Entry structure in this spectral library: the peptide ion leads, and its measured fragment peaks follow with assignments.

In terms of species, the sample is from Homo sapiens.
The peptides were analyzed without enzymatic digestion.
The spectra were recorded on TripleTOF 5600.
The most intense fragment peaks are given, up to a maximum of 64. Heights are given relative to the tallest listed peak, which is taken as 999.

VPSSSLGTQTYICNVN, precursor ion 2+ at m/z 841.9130
1121.556; 999 = b11 | 958.488; 880 = b10 | 1451.687; 563 = b14 | 940.481; 506 | 940.508; 489 | 857.451; 473 | 435.112; 443 | 775.881; 442 |
1234.660; 420 | 1121.590; 403 | 940.469; 403 = b10-H2O | 857.436; 365 = b9 | 1451.724; 359 | 1337.628; 345 | 136.077; 345 = immonium Y | 1121.576; 330 |
1103.529; 328 | 612.294; 325 | 958.504; 311 | 1103.544; 310 = b11-H2O | 940.494; 283 | 863.395; 280 | 958.520; 276 | 1337.671; 276 |
470.738; 275 | 940.455; 266 | 571.316; 258 = b6 | 1451.660; 256 | 1216.641; 256 = b12-H2O | 1234.639; 248 = b12 | 1103.568; 246 | 726.341; 244 |
317.129; 241 = internal CNV | 758.394; 239 | 331.148; 237 = internal ICN | 232.119; 232 | 1093.543; 227 | 958.457; 225 | 958.471; 225 | 1433.653; 221 = b14-H2O |
1121.521; 220 | 1103.585; 219 | 630.310; 218 | 1085.531; 216 | 552.265; 210 | 136.070; 208 | 552.275; 208 | 217.097; 204 |
711.358; 204 = b8-H2O | 272.103; 202 | 552.290; 200 | 254.112; 200 | 729.369; 199 = b8 | 669.339; 192 | 331.137; 191 | 479.750; 191 |
186.115; 191 | 593.290; 188 | 775.866; 185 | 1451.768; 184 | 449.186; 181 = y4 | 1234.679; 181 | 1337.651; 178 = b13 | 1004.475; 176
Probability correct: 95%

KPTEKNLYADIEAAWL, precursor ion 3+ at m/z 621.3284
159.090; 999 = immonium W | 1544.798; 771 = b14 | 1544.782; 659 | 159.085; 647 | 301.144; 597 | 1544.790; 587 | 1160.591; 531 = b10 | 301.152; 444 |
159.095; 433 | 1544.814; 407 | 1473.728; 393 | 1160.614; 367 | 1402.718; 346 = b12 | 201.121; 302 | 1045.554; 301 = b9 | 1860.977; 298 |
1081.535; 294 | 318.188; 287 | 301.161; 286 | 772.907; 271 = b14++ | 1160.638; 262 | 1473.796; 251 | 772.915; 242 | 1544.757; 225 |
1081.582; 221 | 1544.846; 220 | 1544.868; 220 | 1730.838; 212 | 1293.736; 211 | 772.923; 209 | 772.931; 209 | 836.419; 196 |
1860.787; 193 | 318.174; 185 | 136.075; 184 = immonium Y | 1473.750; 181 = b13 | 772.891; 180 | 772.919; 180 | 263.158; 179 | 865.936; 178 |
1289.673; 178 | 1860.909; 163 | 318.180; 157 = y2 | 1860.734; 155 | 865.944; 154 = b15++ | 1730.888; 154 = b15 | 301.169; 152 | 619.174; 150 |
974.503; 148 = b8 | 951.482; 148 | 1473.788; 145 | 1402.758; 143 | 1402.745; 139 | 925.446; 139 | 440.191; 137 | 1301.644; 137 |
451.295; 134 | 811.480; 133 = b7 | 1344.742; 133 | 339.113; 132 | 355.105; 131 | 1045.605; 130 | 318.193; 128 | 239.151; 127
Probability correct: 99%

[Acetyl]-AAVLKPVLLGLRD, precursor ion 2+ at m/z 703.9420
882.552; 999 = y8 | 284.161; 265 = b3 | 1010.621; 244 = y9 | 1010.749; 175 | 1123.710; 143 = y10 | 256.157; 140 = a3 | 129.094; 125 | 185.092; 120 = b2 |
767.508; 113 = y7-H2O | 363.180; 87 | 197.139; 80 | 2561.381; 74 | 483.290; 74 | 397.234; 72 = b4 | 754.378; 71 | 384.237; 69 = y7-H2O++ |
777.188; 65 | 686.422; 63 = y6 | 545.229; 62 | 573.337; 61 = y5 | 1569.994; 60 | 515.239; 60 | 444.232; 58 | 440.270; 58 |
401.237; 57 | 1375.654; 57 | 120.083; 55 | 1024.471; 54 | 226.136; 54 | 1123.830; 54 | 319.125; 50 | 895.627; 50 |
824.304; 49 | 864.540; 49 = y8-H2O | 850.399; 48 | 847.522; 48 | 749.500; 48 | 716.350; 48 | 271.144; 47 | 796.349; 47 |
607.238; 46 | 770.382; 46 | 583.342; 46 | 562.389; 45 | 460.247; 44 = y4 | 457.270; 44 | 397.135; 43 | 585.241; 42 |
1923.356; 42 | 283.151; 41 | 623.345; 41 | 244.129; 41 | 602.263; 41 | 169.128; 40 | 104.053; 39 | 1240.680; 37 |
1222.800; 37 = y11 | 1203.670; 36 | 1170.567; 36 | 1145.551; 36 | 412.186; 35 | 1052.529; 35 | 1012.586; 35 | 371.194; 34
Probability correct: 99%

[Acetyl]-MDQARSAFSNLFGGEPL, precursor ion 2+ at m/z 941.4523
229.153; 999 = y2 | 1150.492; 541 = b10 | 129.102; 301 | 136.076; 266 | 1235.590; 260 = a11 | 802.365; 247 = b7 | 1263.584; 203 = b11 | 949.413; 178 = b8 |
921.434; 177 = a8 | 239.153; 170 | 949.448; 148 | 1410.665; 144 = b12 | 1382.671; 143 = a12 | 223.105; 133 | 1337.680; 131 | 1036.458; 128 = b9 |
523.211; 127 | 1410.704; 111 | 199.102; 107 | 1895.000; 106 | 409.197; 105 | 1603.786; 104 | 1122.498; 103 = a10 | 330.138; 101 |
289.091; 97 = b2 | 1263.548; 96 | 599.267; 96 | 454.204; 95 | 141.099; 93 | 468.214; 91 | 226.116; 90 | 1467.719; 90 = b13 |
619.300; 89 = y6 | 1410.629; 89 | 1878.074; 86 | 1263.621; 86 | 417.145; 85 = b3 | 369.173; 84 | 240.129; 84 | 774.371; 84 |
337.160; 83 | 644.276; 80 = b5 | 461.195; 79 | 888.409; 77 | 1132.456; 77 = b10-H2O | 844.421; 76 | 1285.619; 75 | 2933.308; 73 |
209.094; 72 | 1122.534; 72 | 751.368; 72 | 731.301; 72 = b6 | 759.433; 71 | 1723.785; 71 | 195.109; 71 | 1617.676; 70 |
988.526; 69 | 929.436; 68 | 138.053; 67 | 928.495; 67 | 349.148; 67 = internal FSN | 1439.716; 67 | 907.430; 67 | 767.313; 66
Probability correct: 99%

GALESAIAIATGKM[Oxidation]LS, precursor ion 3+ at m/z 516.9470
723.370; 999 = y7 | 652.336; 799 = y6 | 551.283; 655 = y5 | 713.381; 594 = b8 | 1530.829; 323 | 1549.033; 318 | 705.363; 309 = y7-H2O | 1289.684; 292 = y13-H2O |
642.342; 275 = b7 | 618.331; 247 | 580.819; 243 = y12-H2O++ | 763.382; 238 | 695.372; 231 = b8-H2O | 889.488; 223 = y9-H2O | 826.460; 217 = b9 | 494.250; 210 = y4 |
1033.537; 206 | 600.309; 196 | 383.196; 193 | 343.197; 173 = a4 | 1330.709; 170 = b14 | 269.130; 170 | 287.172; 168 = internal TGK | 243.133; 165 = internal LE |
836.459; 163 = y8 | 483.292; 162 | 472.243; 162 | 429.182; 160 | 582.296; 160 | 454.238; 160 = y9++ | 1027.595; 147 | 1001.595; 146 |
907.486; 140 = y9 | 1443.811; 137 = b15 | 818.429; 135 = y8-H2O | 998.564; 135 = b11 | 355.193; 133 | 784.414; 133 | 371.196; 132 = b4 | 185.120; 131 |
698.399; 128 | 569.336; 128 | 1512.722; 128 | 201.139; 120 | 547.284; 120 | 272.161; 119 = internal SAI | 1402.766; 119 = y14-H2O | 453.259; 114 |
340.202; 105 | 738.436; 105 | 731.396; 104 | 353.170; 104 = b4-H2O | 624.331; 99 = b7-H2O | 769.431; 99 | 129.078; 98 | 1271.720; 97 |
584.341; 96 | 522.286; 96 | 529.261; 95 = b6 | 521.274; 95 | 250.139; 93 | 471.287; 92 | 486.307; 92 | 373.213; 88
Probability correct: 99%